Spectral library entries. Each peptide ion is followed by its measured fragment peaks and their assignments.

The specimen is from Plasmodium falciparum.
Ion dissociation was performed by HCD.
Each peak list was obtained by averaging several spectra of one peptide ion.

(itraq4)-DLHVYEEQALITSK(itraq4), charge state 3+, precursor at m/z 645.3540
129.066 / 10
129.102 / 4
136.076 / 23 (immonium Y)
145.108 / 17 (cleaved tag)
158.092 / 5
175.119 / 18
211.009 / 3
227.176 / 3 (LI internal)
240.098 / 9 (EQ-H2O internal)
241.082 / 7
246.157 / 11
251.151 / 4 (LH internal)
258.108 / 7 (EQ internal)
260.136 / 5 (b_1)
291.215 / 49 (y_1)
293.113 / 8 (YE internal)
301.200 / 4
304.162 / 20
359.242 / 22
369.141 / 5
373.220 / 7 (b_2)
378.248 / 47 (y_2)
430.315 / 22
433.204 / 15
438.225 / 4
451.230 / 27 (b_6 2+)
458.310 / 45
477.287 / 9
479.295 / 100 (y_3)
482.285 / 17 (a_3)
510.280 / 53 (b_3)
515.257 / 5
515.752 / 31 (b_7 2+)
523.265 / 8
524.266 / 22
532.273 / 24
565.784 / 11
578.777 / 6
579.782 / 68 (b_8 2+)
581.355 / 7 (a_4)
587.354 / 59
592.380 / 64 (y_4)
604.380 / 15
606.790 / 7 (b_9-NH3 2+)
609.349 / 42 (b_4)
615.301 / 39 (b_9 2+)
631.840 / 43
633.320 / 37
689.353 / 9
705.464 / 28 (y_5)
715.411 / 26
772.414 / 12 (b_5)
776.501 / 15 (y_6)
784.434 / 15
795.383 / 6
803.395 / 32
809.382 / 5
830.448 / 6
852.929 / 17
875.445 / 14
901.450 / 10 (b_6)
How sure: very strong, 99%

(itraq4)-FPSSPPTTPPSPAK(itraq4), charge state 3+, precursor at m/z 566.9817
110.072 / 17
126.055 / 8
127.087 / 3
129.103 / 11
130.087 / 7
136.076 / 15
141.103 / 3 (PA-CO internal)
145.109 / 47 (cleaved tag)
145.114 / 7
147.113 / 10
153.103 / 3
155.082 / 2
157.098 / 17 (PS-CO internal)
167.082 / 6 (PS-H2O internal)
167.119 / 5 (PP-CO internal)
169.098 / 3 (PA internal)
171.114 / 7 (PT-CO internal)
175.120 / 8
181.098 / 5 (PT-H2O internal)
183.150 / 5
185.093 / 27 (PS internal)
195.114 / 12 (PP internal)
199.109 / 6 (PT internal)
228.135 / 4
228.183 / 6
230.157 / 37 (y_3 2+)
230.199 / 3
238.120 / 3 (SPA-H2O internal)
252.135 / 3
254.115 / 4 (PSS-H2O internal)
254.151 / 4
256.131 / 3 (SPA internal)
258.195 / 6
259.153 / 6
264.135 / 8 (SPP-H2O internal)
264.184 / 9 (a_1)
264.668 / 4 (y_4-H2O 2+)
272.125 / 2 (PSS internal)
273.673 / 7 (y_4 2+)
278.151 / 20 (PPT-H2O internal)
282.146 / 17 (SPP internal)
291.216 / 81 (y_1)
292.179 / 41 (b_1)
296.162 / 5 (PPT internal)
298.671 / 8
301.201 / 4
316.682 / 5
321.674 / 6
322.200 / 26 (y_5 2+)
325.189 / 3
330.679 / 5
335.173 / 5
351.168 / 2
351.205 / 4
353.184 / 8 (PSPA internal)
361.189 / 8
361.722 / 3 (y_6-H2O 2+)
362.254 / 20 (y_2)
369.215 / 5
369.726 / 4
370.226 / 4
370.727 / 100 (y_6 2+)
372.238 / 7
378.249 / 4
379.200 / 12 (PPSP internal)
388.270 / 6
390.286 / 4
392.265 / 5
397.211 / 8 (PPTT internal)
402.249 / 4
404.301 / 11
405.260 / 7
420.260 / 4
457.252 / 3
457.302 / 4
458.255 / 5 (b_3-H2O)
459.307 / 98 (y_3)
462.243 / 4
468.248 / 3
471.249 / 4
476.265 / 9 (b_3)
496.773 / 6
515.275 / 5
528.280 / 3
528.330 / 6 (y_4-H2O)
533.288 / 3
535.303 / 5 (a_4)
545.288 / 48 (b_4-H2O)
546.340 / 37 (y_4)
549.270 / 3
550.818 / 6
556.325 / 8
563.298 / 45 (b_4)
625.383 / 5 (y_5-H2O)
642.340 / 4 (b_5-H2O)
643.394 / 57 (y_5)
650.318 / 3
740.447 / 32 (y_6)
840.443 / 5 (b_7-H2O)
941.490 / 3 (b_8-H2O)
How sure: very strong, 99%

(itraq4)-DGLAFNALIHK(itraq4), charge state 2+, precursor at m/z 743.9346
110.071 / 23 (immonium H)
129.102 / 8
136.076 / 15
143.109 / 3
145.108 / 23 (cleaved tag)
145.113 / 4
156.077 / 4
157.133 / 2 (LA-CO internal)
166.061 / 3
167.081 / 1
175.119 / 10
185.129 / 3 (LA internal)
188.150 / 7
200.139 / 3
213.087 / 4
228.135 / 6
228.182 / 7
232.141 / 3 (a_1)
242.150 / 3 (GLA internal)
246.193 / 4
251.150 / 4 (IH internal)
260.136 / 14 (b_1)
262.118 / 3 (FN internal)
274.188 / 2 (y_1-NH3)
289.211 / 3
291.215 / 95 (y_1)
299.171 / 4 (NAL internal)
301.199 / 5
316.175 / 2
317.158 / 14 (b_2)
333.156 / 6 (AFN internal)
348.236 / 2
362.252 / 6
384.236 / 7
388.268 / 4
400.243 / 3
402.247 / 50 (a_3)
404.194 / 5 (AFNA internal)
404.300 / 17
405.260 / 8
410.264 / 11 (y_2-H2O)
412.231 / 2 (b_3-H2O)
426.270 / 5
428.274 / 100 (y_2)
430.243 / 46 (b_3)
438.258 / 2
473.286 / 6 (a_4)
483.269 / 2 (b_4-H2O)
489.284 / 2
499.275 / 5
501.280 / 49 (b_4)
517.278 / 3
541.359 / 30 (y_3)
549.315 / 1
551.343 / 2
608.339 / 2
614.370 / 5 (y_10 2+)
620.353 / 8 (a_5)
648.348 / 14 (b_5)
654.443 / 14 (y_4)
661.883 / 4
701.505 / 41
725.481 / 12 (y_5)
734.930 / 6 (precursor-H2O 2+)
735.429 / 10 (precursor-NH3 2+)
762.391 / 24 (b_6)
767.419 / 2
805.429 / 3 (a_7)
815.418 / 2 (b_7-H2O)
822.500 / 2 (y_6-NH3)
832.426 / 3
833.429 / 36 (b_7)
839.523 / 15 (y_6)
918.517 / 4 (a_8)
929.489 / 3 (b_8-NH3)
946.512 / 21 (b_8)
986.590 / 15 (y_7)
1057.627 / 12 (y_8)
1059.599 / 8 (b_9)
1227.738 / 7 (y_10)
1342.761 / 12
How sure: very strong, 99%

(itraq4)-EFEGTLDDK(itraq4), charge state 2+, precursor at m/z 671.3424
110.071 / 16
129.102 / 2
136.076 / 6
143.102 / 1
145.108 / 32 (cleaved tag)
156.077 / 1
175.119 / 2
228.182 / 7
230.198 / 1
239.114 / 1
246.128 / 2
246.157 / 27 (a_1)
246.193 / 4
249.123 / 3 (FE-CO internal)
254.150 / 1
262.140 / 1
270.108 / 1 (EGT-H2O internal)
274.122 / 2
274.152 / 42 (b_1)
274.186 / 2 (y_1-NH3)
277.118 / 3 (FE internal)
288.118 / 1 (EGT internal)
289.210 / 2
290.081 / 3
290.214 / 2
291.215 / 100 (y_1)
301.130 / 3
301.199 / 3
312.155 / 1
334.140 / 1 (FEG internal)
388.231 / 2 (y_2-H2O)
389.212 / 1 (y_2-NH3)
393.225 / 3 (a_2)
403.165 / 2
406.189 / 1
406.242 / 45 (y_2)
417.179 / 1
419.310 / 1
421.220 / 12 (b_2)
434.183 / 10
456.258 / 2
476.793 / 1
503.256 / 1 (y_3-H2O)
519.271 / 4
521.269 / 15 (y_3)
527.320 / 2
547.267 / 11
550.263 / 15 (b_3)
563.412 / 4
586.844 / 2
587.341 / 2
595.850 / 2
607.285 / 7 (b_4)
632.354 / 1
634.353 / 8 (y_4)
648.324 / 1
660.352 / 8
662.330 / 3
664.300 / 2
666.032 / 1
680.335 / 2 (a_5)
690.322 / 8 (b_5-H2O)
708.331 / 4 (b_5)
710.480 / 2
735.400 / 4 (y_5)
774.412 / 3 (y_6-H2O)
792.422 / 15 (y_6)
803.409 / 1 (b_6-H2O)
821.416 / 1 (b_6)
821.512 / 2
823.414 / 3
903.454 / 3 (y_7-H2O)
918.427 / 1 (b_7-H2O)
921.465 / 5 (y_7)
936.445 / 4 (b_7)
952.583 / 2
1033.460 / 1 (b_8-H2O)
1050.524 / 2 (y_8-H2O)
1051.462 / 3 (b_8)
1053.628 / 2
1068.532 / 8 (y_8)
1179.564 / 4
1197.575 / 8
How sure: very strong, 99%

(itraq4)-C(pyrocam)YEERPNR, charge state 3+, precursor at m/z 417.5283
136.076 / 3 (immonium Y)
145.108 / 12 (cleaved tag)
158.092 / 5 (y_1-NH3)
163.120 / 7
175.119 / 16 (y_1)
181.966 / 13
195.076 / 3
202.130 / 4
212.103 / 3
228.181 / 4
246.195 / 4
259.152 / 6
259.977 / 7
269.124 / 3
271.661 / 8 (y_4 2+)
272.136 / 7 (y_2-NH3)
273.204 / 4
280.178 / 4
289.162 / 6 (y_2)
291.216 / 56
301.199 / 10
303.966 / 6
313.950 / 8
326.960 / 4
327.178 / 6 (y_5-H2O 2+)
331.961 / 5
336.183 / 22 (y_5 2+)
344.243 / 3
344.970 / 3
347.957 / 4
348.237 / 3
352.162 / 4
357.940 / 10
358.950 / 6
362.254 / 19
368.204 / 5 (y_3-H2O)
369.187 / 10 (y_3-NH3)
372.237 / 9
375.951 / 14
386.215 / 42 (y_3)
388.267 / 21
396.253 / 4
402.248 / 5
404.238 / 6
404.299 / 13
405.234 / 14
411.853 / 7 (precursor-NH3 3+)
412.899 / 3
419.187 / 4
419.310 / 14
422.255 / 3
423.182 / 41 (a_2)
433.185 / 9 (b_5 2+)
433.291 / 35
435.268 / 5
441.258 / 15
445.255 / 4
445.289 / 16
451.177 / 22 (b_2)
459.268 / 10
474.280 / 3
481.271 / 4
487.262 / 3
488.297 / 5
490.224 / 3
490.720 / 4
502.274 / 5
506.282 / 4
514.274 / 4
524.736 / 6
525.289 / 5 (y_4-NH3)
528.288 / 4
531.301 / 12
532.394 / 6
538.734 / 12 (b_7 2+)
539.229 / 15 (b_7 2+ isotope)
547.740 / 14
548.318 / 6
549.321 / 9
552.225 / 37 (a_3)
553.738 / 18
558.374 / 5
580.220 / 42 (b_3)
583.328 / 4
588.332 / 4
601.381 / 4
605.340 / 51
606.343 / 100
609.325 / 4
619.390 / 4
627.357 / 3
633.443 / 5
644.386 / 3
654.332 / 4 (y_5-NH3)
675.343 / 5
688.420 / 3
708.391 / 5
709.263 / 12 (b_4)
719.427 / 8
726.289 / 5
How sure: very strong, 99%

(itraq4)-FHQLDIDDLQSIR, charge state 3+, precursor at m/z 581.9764
110.071 / 26 (immonium H)
127.087 / 10
129.065 / 5
129.102 / 5
136.076 / 8
145.108 / 21 (cleaved tag)
158.092 / 9 (y_1-NH3)
173.128 / 6 (SI-CO internal)
175.119 / 17 (y_1)
183.112 / 5 (SI-H2O internal)
197.128 / 9
201.124 / 66 (SI internal)
215.122 / 9 (b_2 2+)
215.139 / 5
223.635 / 12
225.123 / 9
229.118 / 5 (LD internal)
243.133 / 6
251.150 / 5
265.153 / 7
279.151 / 33 (b_3 2+)
288.203 / 6 (y_2)
291.215 / 43
292.178 / 10 (b_1)
310.186 / 8
313.183 / 26
321.695 / 9
322.187 / 6
335.693 / 6 (b_4 2+)
339.166 / 12
344.145 / 5 (DID internal)
357.176 / 7 (QLD internal)
362.252 / 8
375.235 / 44 (y_3)
384.694 / 26 (b_5-NH3 2+)
388.267 / 15
390.283 / 11
393.207 / 40 (b_5 2+)
401.241 / 11 (a_2)
402.246 / 12
404.298 / 13
405.257 / 7
420.257 / 7
422.253 / 6
423.749 / 8
429.237 / 38 (b_2)
436.230 / 8
442.314 / 6
446.263 / 9
450.248 / 12
461.322 / 5
485.284 / 14 (y_4-H2O)
486.266 / 23 (y_4-NH3)
494.235 / 8 (HQLD internal)
503.294 / 79 (y_4)
505.309 / 10
507.263 / 10 (b_7 2+)
513.354 / 5
516.289 / 6
520.326 / 6
521.286 / 11
529.302 / 6 (a_3)
555.770 / 5 (b_8-H2O 2+)
557.295 / 70 (b_3)
564.774 / 18 (b_8 2+)
571.359 / 13
573.330 / 8
574.314 / 20
589.233 / 5
604.323 / 7
605.335 / 5
616.378 / 100 (y_5)
632.318 / 7
650.314 / 8
662.326 / 42
664.345 / 9
665.359 / 10
670.375 / 13 (b_4)
670.429 / 7
687.400 / 6
706.387 / 5
714.379 / 5 (y_6-NH3)
731.405 / 60 (y_6)
735.451 / 6
739.447 / 6
757.395 / 7
777.426 / 6
785.407 / 50 (b_5)
828.418 / 5 (y_7-H2O)
829.407 / 6 (y_7-NH3)
832.432 / 11
846.431 / 77 (y_7)
850.446 / 5
856.418 / 7
881.526 / 11
890.510 / 7
959.515 / 21 (y_8)
1018.579 / 8
1019.560 / 9
1074.545 / 13 (y_9)
How sure: very strong, 99%